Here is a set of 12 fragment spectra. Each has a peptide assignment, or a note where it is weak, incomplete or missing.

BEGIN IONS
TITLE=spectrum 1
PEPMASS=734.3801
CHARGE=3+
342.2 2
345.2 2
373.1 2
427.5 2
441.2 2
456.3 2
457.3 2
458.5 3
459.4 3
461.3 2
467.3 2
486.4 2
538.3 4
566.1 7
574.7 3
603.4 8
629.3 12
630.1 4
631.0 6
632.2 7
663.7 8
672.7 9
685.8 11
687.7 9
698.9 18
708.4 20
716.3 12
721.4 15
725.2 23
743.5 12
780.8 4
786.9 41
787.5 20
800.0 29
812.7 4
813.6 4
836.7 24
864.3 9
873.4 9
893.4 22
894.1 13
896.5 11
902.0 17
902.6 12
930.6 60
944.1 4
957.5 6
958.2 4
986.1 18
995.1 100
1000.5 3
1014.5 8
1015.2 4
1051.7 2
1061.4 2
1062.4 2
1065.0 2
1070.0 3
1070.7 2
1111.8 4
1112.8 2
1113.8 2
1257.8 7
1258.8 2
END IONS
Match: VLEGGFIDIPYLTGHEFGAR[Label:13C(6)15N(4)], high, 90%
Modified residues: a heavy SILAC label on R20
Calculated mass: 2200.1192 Da
Precursor error: -0.3 ppm
Peak assignments: 1257.8 -> y11, 629.3 -> y11++, 685.8 -> y12++, 743.5 -> y13++, 800.0 -> y14++, 873.4 -> y15++, 902.0 -> y16++, 930.6 -> y17++, 995.1 -> y18++, 663.7 -> y18+++, 1051.7 -> y19++, 342.2 -> b3, 456.3 -> b5, 603.4 -> b6, 716.3 -> b7, 708.4 -> y6-H2O, 986.1 -> y18-H2O++, 1258.8 -> y11 isotope

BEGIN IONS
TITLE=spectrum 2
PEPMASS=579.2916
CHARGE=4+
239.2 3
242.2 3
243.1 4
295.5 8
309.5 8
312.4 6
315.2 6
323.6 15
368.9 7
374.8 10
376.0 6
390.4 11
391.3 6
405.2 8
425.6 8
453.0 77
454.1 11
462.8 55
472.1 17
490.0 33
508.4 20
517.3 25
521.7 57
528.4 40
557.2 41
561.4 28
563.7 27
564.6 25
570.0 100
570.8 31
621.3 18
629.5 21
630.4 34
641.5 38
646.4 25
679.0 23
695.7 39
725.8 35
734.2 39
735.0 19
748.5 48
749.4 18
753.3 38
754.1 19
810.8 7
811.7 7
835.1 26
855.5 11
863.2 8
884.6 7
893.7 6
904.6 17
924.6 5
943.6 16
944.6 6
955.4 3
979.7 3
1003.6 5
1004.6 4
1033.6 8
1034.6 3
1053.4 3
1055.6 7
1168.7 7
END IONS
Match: SGK[Label:13C(6)15N(2)]VEHYDMIIEGVGTHPNSK[Label:13C(6)15N(2)], very high, 99%
Modified residues: a heavy SILAC label on K3 and a heavy SILAC label on K21
Calculated mass: 2313.1394 Da
Precursor error: -0.9 ppm
Peak assignments: 242.2 -> y2, 748.5 -> y7, 374.8 -> y7++, 904.6 -> y9, 1033.6 -> y10, 517.3 -> y10++, 630.4 -> y12++, 695.7 -> y13++, 753.3 -> y14++, 835.1 -> y15++, 557.2 -> y15+++, 679.0 -> y18+++, 646.4 -> b6, 323.6 -> b6++, 405.2 -> b7++, 924.6 -> b8, 462.8 -> b8++, 1055.6 -> b9, 528.4 -> b9++, 1168.7 -> b10, 390.4 -> b10+++, 641.5 -> b11++, 734.2 -> b13++, 490.0 -> b13+++, 863.2 -> b16++, 508.4 -> y10-H2O++, 629.5 -> b6-NH3, 453.0 -> y9++ or y4, 621.3 -> y12-H2O++ or b17+++, 749.4 -> y7 isotope, 1034.6 -> y10 isotope

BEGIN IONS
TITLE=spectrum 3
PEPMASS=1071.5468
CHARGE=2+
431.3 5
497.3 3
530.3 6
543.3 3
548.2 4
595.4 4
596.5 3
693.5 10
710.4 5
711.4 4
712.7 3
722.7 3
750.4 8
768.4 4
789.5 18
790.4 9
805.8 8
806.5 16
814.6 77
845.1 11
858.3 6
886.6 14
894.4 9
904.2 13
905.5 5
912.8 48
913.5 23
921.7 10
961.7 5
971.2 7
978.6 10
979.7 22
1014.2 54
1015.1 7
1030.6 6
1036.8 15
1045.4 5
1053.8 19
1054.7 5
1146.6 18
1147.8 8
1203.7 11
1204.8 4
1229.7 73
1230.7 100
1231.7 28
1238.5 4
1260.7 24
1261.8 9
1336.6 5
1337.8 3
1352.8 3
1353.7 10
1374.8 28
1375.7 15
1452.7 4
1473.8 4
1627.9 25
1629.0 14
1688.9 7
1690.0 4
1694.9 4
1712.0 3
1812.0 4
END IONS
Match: LAGEGSPGVNGGPAGDLYVVFR[Label:13C(6)15N(4)], very high, 99%
Modified residues: a heavy SILAC label on R22
Calculated mass: 2141.0781 Da
Precursor error: +0.4 ppm
Peak assignments: 431.3 -> y3, 530.3 -> y4, 693.5 -> y5, 806.5 -> y6, 921.7 -> y7, 978.6 -> y8, 1203.7 -> y11, 1260.7 -> y12, 1374.8 -> y13, 1473.8 -> y14, 1627.9 -> y16, 814.6 -> y16++, 886.6 -> y18++, 979.7 -> y20++, 768.4 -> b9, 1336.6 -> b16, 1712.0 -> b19, 789.5 -> y6-NH3, 497.3 -> b6-H2O, 750.4 -> b9-H2O, 1694.9 -> b19-NH3, 1146.6 -> y10 or b14-H2O, 790.4 -> y6-NH3 isotope, 1204.8 -> y11 isotope, 1261.8 -> y12 isotope, 1337.8 -> b16 isotope, 1375.7 -> y13 isotope, 1629.0 -> y16 isotope

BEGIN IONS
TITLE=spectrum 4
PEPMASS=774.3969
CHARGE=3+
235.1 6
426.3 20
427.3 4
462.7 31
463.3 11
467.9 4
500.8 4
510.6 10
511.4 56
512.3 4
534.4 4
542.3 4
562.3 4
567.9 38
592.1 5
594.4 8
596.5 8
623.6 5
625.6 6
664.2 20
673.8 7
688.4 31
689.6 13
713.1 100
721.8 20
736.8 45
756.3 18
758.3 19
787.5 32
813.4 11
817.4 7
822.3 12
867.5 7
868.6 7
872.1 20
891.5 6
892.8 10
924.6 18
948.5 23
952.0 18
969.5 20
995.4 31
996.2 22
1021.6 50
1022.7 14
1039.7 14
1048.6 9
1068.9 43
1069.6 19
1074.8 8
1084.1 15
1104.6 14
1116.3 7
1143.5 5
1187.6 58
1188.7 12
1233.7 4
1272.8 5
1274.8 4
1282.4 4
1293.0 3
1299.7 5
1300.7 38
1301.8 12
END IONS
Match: IAFSC[Carbamidomethyl]VEK[Label:13C(6)15N(2)]EDIPHVFDSIAK[Label:13C(6)15N(2)], very high, 99%
Modified residues: carbamidomethylation on C5, a heavy SILAC label on K8 and a heavy SILAC label on K20
Calculated mass: 2320.1744 Da
Precursor error: -2.4 ppm
Peak assignments: 426.3 -> y4, 688.4 -> y6, 787.5 -> y7, 924.6 -> y8, 462.7 -> y8++, 1021.6 -> y9, 511.4 -> y9++, 567.9 -> y10++, 625.6 -> y11++, 758.3 -> y13++, 822.3 -> y14++, 872.1 -> y15++, 952.0 -> y16++, 995.4 -> y17++, 664.2 -> y17+++, 1068.9 -> y18++, 713.1 -> y18+++, 1104.6 -> y19++, 736.8 -> y19+++, 1187.6 -> b10, 594.4 -> b10++, 1300.7 -> b11, 817.4 -> b14++, 948.5 -> b16++, 1048.6 -> b18++, 1084.1 -> b19++, 1039.7 -> b18-H2O++, 427.3 -> y4 isotope, 689.6 -> y6 isotope, 1022.7 -> y9 isotope, 1188.7 -> b10 isotope, 1301.8 -> b11 isotope

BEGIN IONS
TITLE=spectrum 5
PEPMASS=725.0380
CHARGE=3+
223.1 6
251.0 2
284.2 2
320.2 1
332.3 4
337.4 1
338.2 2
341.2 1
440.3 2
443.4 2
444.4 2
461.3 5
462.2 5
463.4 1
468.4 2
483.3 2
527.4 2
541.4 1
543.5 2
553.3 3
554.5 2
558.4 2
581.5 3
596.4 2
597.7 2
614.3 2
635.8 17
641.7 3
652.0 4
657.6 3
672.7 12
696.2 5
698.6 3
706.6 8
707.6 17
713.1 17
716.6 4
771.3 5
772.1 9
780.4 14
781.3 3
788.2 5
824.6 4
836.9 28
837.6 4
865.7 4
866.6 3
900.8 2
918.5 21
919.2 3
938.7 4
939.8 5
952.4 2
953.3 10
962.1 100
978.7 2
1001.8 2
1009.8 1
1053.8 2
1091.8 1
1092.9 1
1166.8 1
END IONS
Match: SYSYLQEK[Label:13C(6)15N(2)]LDNNEIIEAK[Label:13C(6)15N(2)], very high, 99%
Modified residues: a heavy SILAC label on K8 and a heavy SILAC label on K18
Calculated mass: 2172.0921 Da
Precursor error: +0.0 ppm
Peak assignments: 468.4 -> y4, 581.5 -> y5, 824.6 -> y7, 938.7 -> y8, 652.0 -> y11++, 716.6 -> y12++, 780.4 -> y13++, 836.9 -> y14++, 918.5 -> y15++, 962.1 -> y16++, 251.0 -> b2, 614.3 -> b5, 707.6 -> y12-H2O++, 635.8 -> y16-H2O+++, 483.3 -> b4-H2O, 223.1 -> a2, 953.3 -> y16-H2O++ or y16-NH3++

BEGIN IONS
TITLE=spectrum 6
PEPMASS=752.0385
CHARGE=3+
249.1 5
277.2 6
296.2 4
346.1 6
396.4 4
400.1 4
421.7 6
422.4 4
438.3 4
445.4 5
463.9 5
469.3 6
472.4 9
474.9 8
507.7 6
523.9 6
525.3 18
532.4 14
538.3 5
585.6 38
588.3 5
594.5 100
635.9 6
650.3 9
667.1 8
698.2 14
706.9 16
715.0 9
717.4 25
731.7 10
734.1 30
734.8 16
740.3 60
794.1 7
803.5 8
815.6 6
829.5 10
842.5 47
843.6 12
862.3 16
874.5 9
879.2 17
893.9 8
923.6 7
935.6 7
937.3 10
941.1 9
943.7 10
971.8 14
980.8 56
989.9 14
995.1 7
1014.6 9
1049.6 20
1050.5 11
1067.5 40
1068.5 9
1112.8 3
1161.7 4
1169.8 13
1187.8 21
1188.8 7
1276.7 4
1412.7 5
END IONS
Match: YISSQADNSTPFTPNVSLFR[Label:13C(6)15N(4)], high, 90%
Modified residues: a heavy SILAC label on R20
Calculated mass: 2253.0941 Da
Precursor error: -0.2 ppm
Peak assignments: 445.4 -> y3, 532.4 -> y4, 842.5 -> y7, 421.7 -> y7++, 943.7 -> y8, 472.4 -> y8++, 1187.8 -> y10, 594.5 -> y10++, 989.9 -> y18++, 277.2 -> b2, 650.3 -> b6, 1067.5 -> b10, 1412.7 -> b13, 706.9 -> b13++, 585.6 -> y10-H2O++, 635.9 -> y11-H2O++, 794.1 -> y14-H2O++, 829.5 -> y15-H2O++, 346.1 -> b3-H2O, 1049.6 -> b10-H2O, 525.3 -> b10-H2O++, 249.1 -> a2, 862.3 -> b8-NH3 or b16++, 843.6 -> y7 isotope, 1050.5 -> b10-H2O isotope, 1068.5 -> b10 isotope, 1188.8 -> y10 isotope

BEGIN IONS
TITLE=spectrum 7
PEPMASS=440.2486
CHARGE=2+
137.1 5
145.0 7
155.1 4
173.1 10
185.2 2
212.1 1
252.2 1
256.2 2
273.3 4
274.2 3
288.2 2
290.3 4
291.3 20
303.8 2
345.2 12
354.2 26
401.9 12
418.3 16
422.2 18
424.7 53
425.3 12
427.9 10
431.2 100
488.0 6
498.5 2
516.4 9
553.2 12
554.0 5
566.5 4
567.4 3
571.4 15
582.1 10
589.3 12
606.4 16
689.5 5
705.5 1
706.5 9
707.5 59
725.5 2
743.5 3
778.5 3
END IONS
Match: TATWEK[Label:13C(6)15N(2)]K[Label:13C(6)15N(2)], very high, 99%
Modified residues: a heavy SILAC label on K6 and a heavy SILAC label on K7
Calculated mass: 878.4833 Da
Precursor error: -0.7 ppm
Peak assignments: 291.3 -> y2, 606.4 -> y4, 303.8 -> y4++, 707.5 -> y5, 778.5 -> y6, 173.1 -> b2, 589.3 -> b5, 725.5 -> b6, 137.1 -> y1-H2O, 273.3 -> y2-H2O, 689.5 -> y5-H2O, 256.2 -> b3-H2O, 571.4 -> b5-H2O, 145.0 -> a2, 354.2 -> y5++ or b6-H2O++, 431.2 -> parent-H2O++

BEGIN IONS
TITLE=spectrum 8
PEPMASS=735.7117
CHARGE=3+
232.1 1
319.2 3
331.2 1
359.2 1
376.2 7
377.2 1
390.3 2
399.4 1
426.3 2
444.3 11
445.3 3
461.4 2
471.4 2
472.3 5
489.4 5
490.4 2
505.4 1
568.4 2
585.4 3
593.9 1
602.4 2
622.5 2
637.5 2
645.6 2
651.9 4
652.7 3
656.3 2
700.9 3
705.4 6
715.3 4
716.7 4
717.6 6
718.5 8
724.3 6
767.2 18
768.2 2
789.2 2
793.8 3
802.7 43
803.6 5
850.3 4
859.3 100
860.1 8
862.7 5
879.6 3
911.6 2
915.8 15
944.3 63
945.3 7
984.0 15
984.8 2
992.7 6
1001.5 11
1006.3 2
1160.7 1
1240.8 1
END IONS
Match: [Carbamidomethyl]-FNGILATEGAEVLEAKDWGK, low, 40%; alternatively something else, low, 60%
Peak assignments: 651.9 -> y12++, 767.2 -> y14++, 802.7 -> y15++, 859.3 -> y16++, 915.8 -> y17++, 944.3 -> y18++, 319.2 -> b2, 376.2 -> b3, 489.4 -> b4, 602.4 -> b5, 585.4 -> b5-NH3, 656.3 -> b6-NH3, 1001.5 -> b18++ or y19++, 377.2 -> b3 isotope, 490.4 -> b4 isotope

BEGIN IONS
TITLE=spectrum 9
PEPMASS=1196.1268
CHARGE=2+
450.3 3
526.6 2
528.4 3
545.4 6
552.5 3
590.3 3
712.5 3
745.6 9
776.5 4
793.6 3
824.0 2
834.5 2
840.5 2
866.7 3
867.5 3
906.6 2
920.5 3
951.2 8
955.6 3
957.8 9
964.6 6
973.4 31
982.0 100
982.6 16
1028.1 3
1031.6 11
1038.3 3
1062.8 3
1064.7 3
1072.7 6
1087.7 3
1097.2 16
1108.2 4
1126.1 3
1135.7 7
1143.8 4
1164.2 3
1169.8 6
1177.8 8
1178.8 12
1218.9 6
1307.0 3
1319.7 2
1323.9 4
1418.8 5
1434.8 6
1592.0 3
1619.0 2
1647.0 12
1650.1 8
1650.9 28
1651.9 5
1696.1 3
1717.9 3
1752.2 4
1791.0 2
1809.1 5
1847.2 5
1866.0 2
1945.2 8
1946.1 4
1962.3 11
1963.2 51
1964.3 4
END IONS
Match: VVMVPNTPTEK[Label:13C(6)15N(2)]DDVIAENYLK[Label:13C(6)15N(2)], very high, 99%
Modified residues: a heavy SILAC label on K11 and a heavy SILAC label on K21
Calculated mass: 2390.2374 Da
Precursor error: +0.7 ppm
Peak assignments: 545.4 -> y4, 745.6 -> y6, 957.8 -> y8, 1072.7 -> y9, 1323.9 -> y11, 1650.9 -> y14, 1866.0 -> y16, 1963.2 -> y17, 982.0 -> y17++, 1031.6 -> y18++, 1097.2 -> y19++, 1319.7 -> b12, 1434.8 -> b13, 1647.0 -> b15, 1717.9 -> b16, 528.4 -> y4-NH3, 840.5 -> y7-H2O, 1169.8 -> y10-H2O, 1945.2 -> y17-H2O, 973.4 -> y17-H2O++, 1619.0 -> a15, 1651.9 -> y14 isotope, 1964.3 -> y17 isotope

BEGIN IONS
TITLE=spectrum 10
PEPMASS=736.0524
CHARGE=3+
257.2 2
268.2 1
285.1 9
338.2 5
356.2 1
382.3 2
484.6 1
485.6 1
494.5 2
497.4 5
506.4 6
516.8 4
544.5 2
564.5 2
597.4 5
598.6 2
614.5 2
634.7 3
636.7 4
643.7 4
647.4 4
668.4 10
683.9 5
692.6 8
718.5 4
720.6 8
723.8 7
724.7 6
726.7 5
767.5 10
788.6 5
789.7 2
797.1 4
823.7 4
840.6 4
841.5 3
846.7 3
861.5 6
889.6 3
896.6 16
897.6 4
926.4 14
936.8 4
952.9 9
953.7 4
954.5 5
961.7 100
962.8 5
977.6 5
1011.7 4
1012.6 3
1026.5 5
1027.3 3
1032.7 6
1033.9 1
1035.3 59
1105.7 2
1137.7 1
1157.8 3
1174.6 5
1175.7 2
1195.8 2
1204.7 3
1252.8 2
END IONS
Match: HFAEELLNGYK[Label:13C(6)15N(2)]EVATNAGVK[Label:13C(6)15N(2)], very high, 99%
Modified residues: a heavy SILAC label on K11 and a heavy SILAC label on K20
Calculated mass: 2205.1401 Da
Precursor error: -2.1 ppm
Peak assignments: 382.3 -> y4, 597.4 -> y6, 668.4 -> y7, 767.5 -> y8, 896.6 -> y9, 1032.7 -> y10, 516.8 -> y10++, 683.9 -> y13++, 861.5 -> y16++, 926.4 -> y17++, 961.7 -> y18++, 1035.3 -> y19++, 285.1 -> b2, 840.6 -> b7, 954.5 -> b8, 1011.7 -> b9, 506.4 -> b9++, 1174.6 -> b10, 720.6 -> b12++, 338.2 -> b3-H2O, 257.2 -> a2, 952.9 -> y18-H2O++ or y18-NH3++, 841.5 -> b7 isotope, 897.6 -> y9 isotope, 1012.6 -> b9 isotope, 1033.9 -> y10 isotope, 1175.7 -> b10 isotope

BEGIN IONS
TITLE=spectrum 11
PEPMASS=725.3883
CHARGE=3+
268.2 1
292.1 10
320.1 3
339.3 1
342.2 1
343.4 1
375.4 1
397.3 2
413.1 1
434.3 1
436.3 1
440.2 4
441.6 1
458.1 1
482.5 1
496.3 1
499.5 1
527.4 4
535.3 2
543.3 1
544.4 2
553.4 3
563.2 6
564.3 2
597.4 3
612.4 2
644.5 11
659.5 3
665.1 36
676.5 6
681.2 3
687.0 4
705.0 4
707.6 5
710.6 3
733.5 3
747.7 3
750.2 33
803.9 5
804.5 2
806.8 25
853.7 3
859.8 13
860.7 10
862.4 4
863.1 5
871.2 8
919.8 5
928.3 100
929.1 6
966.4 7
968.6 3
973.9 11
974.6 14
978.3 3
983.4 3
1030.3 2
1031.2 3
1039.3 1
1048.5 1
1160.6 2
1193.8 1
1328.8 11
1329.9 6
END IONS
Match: [Carbamidomethyl]-YVNELGLPAYDAHVLTLTK, moderate, 70%; alternatively something else, very low, 30%
Peak assignments: 1328.8 -> y12, 665.1 -> y12++, 750.2 -> y14++, 806.8 -> y15++, 871.2 -> y16++, 928.3 -> y17++, 320.1 -> b2, 563.2 -> b4, 676.5 -> b5, 733.5 -> b6, 968.6 -> y18-H2O++, 659.5 -> b5-NH3, 292.1 -> a2, 535.3 -> a4, 564.3 -> b4 isotope, 1329.9 -> y12 isotope

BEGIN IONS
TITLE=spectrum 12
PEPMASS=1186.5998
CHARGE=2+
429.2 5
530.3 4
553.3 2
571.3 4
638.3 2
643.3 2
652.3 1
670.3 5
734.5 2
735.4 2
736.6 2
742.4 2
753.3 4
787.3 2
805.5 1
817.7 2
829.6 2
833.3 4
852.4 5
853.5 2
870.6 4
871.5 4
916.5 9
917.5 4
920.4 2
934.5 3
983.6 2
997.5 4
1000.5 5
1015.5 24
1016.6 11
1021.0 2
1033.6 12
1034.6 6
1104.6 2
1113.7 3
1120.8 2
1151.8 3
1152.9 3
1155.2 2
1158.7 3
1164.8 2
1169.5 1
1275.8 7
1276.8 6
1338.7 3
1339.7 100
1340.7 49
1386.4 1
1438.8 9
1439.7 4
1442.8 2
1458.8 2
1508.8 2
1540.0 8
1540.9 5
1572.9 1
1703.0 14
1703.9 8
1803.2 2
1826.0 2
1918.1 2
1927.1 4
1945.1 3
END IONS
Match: VGGELDVYTVPELEEVLTPM[Oxidation]R[Label:13C(6)15N(4)], very high, 98%
Modified residues: oxidation on M20 and a heavy SILAC label on R21
Calculated mass: 2371.1856 Da
Precursor error: -0.3 ppm
Peak assignments: 429.2 -> y3, 530.3 -> y4, 643.3 -> y5, 742.4 -> y6, 1000.5 -> y8, 1113.7 -> y9, 1339.7 -> y11, 1438.8 -> y12, 1540.0 -> y13, 1703.0 -> y14, 571.3 -> b6, 670.3 -> b7, 833.3 -> b8, 934.5 -> b9, 1033.6 -> b10, 983.6 -> y8-NH3, 553.3 -> b6-H2O, 652.3 -> b7-H2O, 916.5 -> b9-H2O, 1015.5 -> b10-H2O or y17++, 917.5 -> b9-H2O isotope, 1034.6 -> b10 isotope, 1340.7 -> y11 isotope, 1439.7 -> y12 isotope, 1540.9 -> y13 isotope, 1703.9 -> y14 isotope

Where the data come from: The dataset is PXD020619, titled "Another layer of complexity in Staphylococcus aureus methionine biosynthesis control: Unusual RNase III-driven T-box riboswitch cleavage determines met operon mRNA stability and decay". The material is from Staphylococcus aureus subsp. aureus str. Newman. The digesting enzyme was trypsin. Fragments were measured at unit resolution, so match them within 0.5 m/z.